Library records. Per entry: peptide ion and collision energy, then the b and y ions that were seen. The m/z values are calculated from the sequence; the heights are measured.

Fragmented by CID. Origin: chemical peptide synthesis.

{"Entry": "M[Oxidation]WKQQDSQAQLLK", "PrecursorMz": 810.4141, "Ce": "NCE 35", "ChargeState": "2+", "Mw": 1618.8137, "productMz": [260.20, 334.12, 373.28, 394.24, 417.18, 462.22, 501.34, 515.78, 524.73, 560.25, 572.38, 579.81, 590.28, 624.28, 643.86, 680.82, 700.44, 718.33, 736.90, 737.36, 787.47, 833.36, 902.49, 920.39, 1030.55, 1048.45, 1119.49, 1158.61, 1247.55, 1286.71, 1360.63, 1472.79, 1473.72], "rel_int": [57, 179, 119, 5, 22, 124, 110, 27, 11, 39, 237, 26, 135, 227, 816, 245, 86, 128, 118, 334, 1000, 447, 344, 41, 406, 70, 92, 675, 91, 151, 91, 5, 118], "ion": ["y2", "b2", "y3", "y7++", "b6++", "b3", "y4", "y9++", "b8++", "b9++", "y5", "y10++", "b4", "b10++", "y11++", "b11++", "y6", "b5", "y12++", "b12++", "y7", "b6", "y8", "b7", "y9", "b8", "b9", "y10", "b10", "y11", "b11", "y12", "b12"]}

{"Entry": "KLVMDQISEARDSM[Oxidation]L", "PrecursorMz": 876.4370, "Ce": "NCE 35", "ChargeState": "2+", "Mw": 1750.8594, "productMz": [279.14, 341.25, 366.17, 419.19, 458.25, 472.30, 481.20, 519.25, 558.29, 583.28, 587.32, 636.34, 637.30, 693.86, 706.31, 708.33, 715.38, 737.37, 755.85, 810.89, 812.39, 828.46, 837.38, 915.50, 924.41, 1037.49, 1044.54, 1115.58, 1165.55, 1271.68, 1280.58, 1386.70, 1411.62, 1473.74, 1510.69, 1623.77], "rel_int": [16, 82, 50, 5, 20, 131, 27, 8, 10, 19, 689, 107, 189, 441, 36, 542, 138, 154, 44, 553, 236, 505, 231, 133, 1000, 369, 333, 172, 761, 111, 389, 196, 379, 39, 298, 97], "ion": ["y2", "b3", "y3", "y7++", "b8++", "b4", "y4", "y9++", "b10++", "y10++", "b5", "b11++", "y5", "b12++", "y12++", "y6", "b6", "b13++", "y13++", "b14++", "y14++", "b7", "y7", "b8", "y8", "y9", "b9", "b10", "y10", "b11", "y11", "b12", "y12", "b13", "y13", "y14"]}

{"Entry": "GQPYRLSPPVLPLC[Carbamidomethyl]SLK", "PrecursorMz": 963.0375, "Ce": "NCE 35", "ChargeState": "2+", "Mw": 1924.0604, "productMz": [283.14, 347.23, 446.20, 450.24, 465.28, 498.77, 507.26, 548.30, 562.33, 602.30, 604.84, 605.85, 620.34, 653.37, 662.39, 709.91, 715.39, 717.40, 740.44, 789.93, 802.42, 830.48, 833.44, 870.50, 889.98, 899.47, 929.55, 934.53, 996.53, 1026.60, 1095.59, 1123.65, 1208.68, 1210.69, 1305.73, 1323.77, 1418.82, 1479.87, 1578.85, 1642.93, 1665.88, 1739.99, 1778.96], "rel_int": [2, 26, 5, 4, 1, 2, 94, 12, 4, 60, 27, 4, 28, 27, 9, 29, 47, 646, 37, 38, 402, 256, 58, 486, 55, 71, 15, 52, 21, 58, 303, 452, 1000, 147, 15, 52, 119, 14, 45, 7, 20, 29, 31], "ion": ["b3", "y3", "b4", "b8++", "y8++", "b9++", "y4", "b10++", "y10++", "b5", "b11++", "y11++", "y5", "b12++", "y12++", "b13++", "b6", "y6", "y13++", "b14++", "b7", "y7", "b15++", "y15++", "b16++", "b8", "y8", "y16++", "b9", "y9", "b10", "y10", "b11", "y11", "b12", "y12", "b13", "y13", "b14", "y14", "b15", "y15", "b16"]}

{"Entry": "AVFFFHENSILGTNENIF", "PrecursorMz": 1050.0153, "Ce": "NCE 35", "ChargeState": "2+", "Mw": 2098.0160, "productMz": [318.18, 393.21, 465.25, 522.26, 540.25, 612.32, 636.30, 653.33, 681.85, 732.37, 737.35, 744.36, 749.38, 789.39, 794.37, 817.89, 853.91, 878.42, 891.43, 907.45, 910.93, 964.96, 992.46, 1014.50, 1020.54, 1079.49, 1107.57, 1192.58, 1221.61, 1305.66, 1350.65, 1362.68, 1463.73, 1487.71, 1577.77, 1634.78, 1706.82, 1781.85, 1820.86, 1928.92], "rel_int": [3, 11, 10, 12, 1, 167, 51, 5, 1, 7, 34, 7, 26, 11, 225, 10, 81, 47, 75, 592, 201, 28, 122, 19, 81, 121, 41, 550, 11, 1000, 8, 115, 207, 24, 48, 12, 68, 4, 9, 1], "ion": ["b3", "y3", "b4", "y4", "b9++", "b5", "y5", "b11++", "b12++", "b13++", "y6", "y13++", "b6", "b14++", "y7", "y14++", "b15++", "b7", "y15++", "y8", "b16++", "y16++", "b8", "y17++", "y9", "b9", "y10", "b10", "y11", "b11", "y12", "b12", "b13", "y13", "b14", "y14", "b15", "y15", "b16", "y16"]}